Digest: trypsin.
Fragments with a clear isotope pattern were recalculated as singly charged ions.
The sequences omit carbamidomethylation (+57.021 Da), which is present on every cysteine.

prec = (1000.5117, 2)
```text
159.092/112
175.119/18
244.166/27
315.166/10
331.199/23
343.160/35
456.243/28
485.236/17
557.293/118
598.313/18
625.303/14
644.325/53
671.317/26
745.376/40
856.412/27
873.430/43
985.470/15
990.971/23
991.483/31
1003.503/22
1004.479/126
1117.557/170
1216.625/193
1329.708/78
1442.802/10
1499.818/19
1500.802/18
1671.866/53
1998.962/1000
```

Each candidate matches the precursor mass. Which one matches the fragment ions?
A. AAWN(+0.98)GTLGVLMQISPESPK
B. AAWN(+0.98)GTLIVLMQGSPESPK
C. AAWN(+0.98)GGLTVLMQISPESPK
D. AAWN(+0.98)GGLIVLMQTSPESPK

D (AAWN(+0.98)GGLIVLMQTSPESPK). b and y ions that find a matching peak: 6 for A, 6 for B, 9 for C and 14 for D.

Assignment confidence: highly likely
Peak annotations:
159.092  W immonium
244.166  y2+
331.199  y3+
343.160  int. N(+0.98)GGL
557.293  y5+
644.325  y6+
671.317  b7+
745.376  y7+
856.412  y8-NH3+
873.430  y8+
1004.479  y9+
1117.557  y10+
1216.625  y11+
1329.708  y12+
1442.802  y13+
1499.818  y14+
1671.866  y16+